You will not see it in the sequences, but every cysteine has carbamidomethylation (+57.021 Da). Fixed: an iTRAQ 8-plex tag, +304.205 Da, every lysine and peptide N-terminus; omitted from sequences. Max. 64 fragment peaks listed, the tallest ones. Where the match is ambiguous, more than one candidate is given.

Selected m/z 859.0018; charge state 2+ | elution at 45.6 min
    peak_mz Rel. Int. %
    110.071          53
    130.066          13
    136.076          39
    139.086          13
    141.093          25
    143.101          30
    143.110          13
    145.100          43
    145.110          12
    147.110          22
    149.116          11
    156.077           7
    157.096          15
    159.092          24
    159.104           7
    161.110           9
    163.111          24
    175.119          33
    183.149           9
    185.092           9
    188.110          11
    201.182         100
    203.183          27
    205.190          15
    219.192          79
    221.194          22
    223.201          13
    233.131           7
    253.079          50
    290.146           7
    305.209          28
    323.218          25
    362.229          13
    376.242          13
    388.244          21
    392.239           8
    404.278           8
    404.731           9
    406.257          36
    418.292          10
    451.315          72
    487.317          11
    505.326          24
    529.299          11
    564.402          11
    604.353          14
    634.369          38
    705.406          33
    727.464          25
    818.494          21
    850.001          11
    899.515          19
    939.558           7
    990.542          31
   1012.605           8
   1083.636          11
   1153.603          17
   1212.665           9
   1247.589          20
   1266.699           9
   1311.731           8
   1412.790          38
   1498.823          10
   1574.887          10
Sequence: TVEALGDYLK (high)
Modifications: only the fixed ones; Molecular formula: C64[13C]14H129N17[15N]2O23; Calculated mass: 1715.9919 Da; Precursor error: -1.7 ppm; Matched intensity: 31%; Bond coverage: 8 of 9; Specificity: one end was not made by the enzyme; Order not fixed by the main ion series: G6-D7
Peak annotations: y1 451.32; y2 564.40; y3 727.46; y5 899.52; y6 1012.61; y7 1083.64; y8 1212.67; y9 1311.73; b1 406.26; b2 505.33; b3 634.37; b4 705.41; b5 818.49; b7 990.54; b8 1153.60; b9 1266.70; b2-H2O 487.32; precursor-H2O++ 850.00; imm Y 136.08

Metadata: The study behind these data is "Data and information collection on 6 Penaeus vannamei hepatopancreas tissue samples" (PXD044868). In terms of species, the sample is from Penaeus vannamei. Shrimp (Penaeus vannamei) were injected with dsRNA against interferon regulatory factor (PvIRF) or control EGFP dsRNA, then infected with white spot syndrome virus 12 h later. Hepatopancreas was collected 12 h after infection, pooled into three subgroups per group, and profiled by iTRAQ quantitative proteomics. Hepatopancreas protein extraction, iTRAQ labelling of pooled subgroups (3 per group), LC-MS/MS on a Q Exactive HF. The sample: material: hepatopancreas; treatment: white spot syndrome virus infection; time: 12 h post infection. Proteins were proteolysed with trypsin. Data were collected on Q Exactive HF.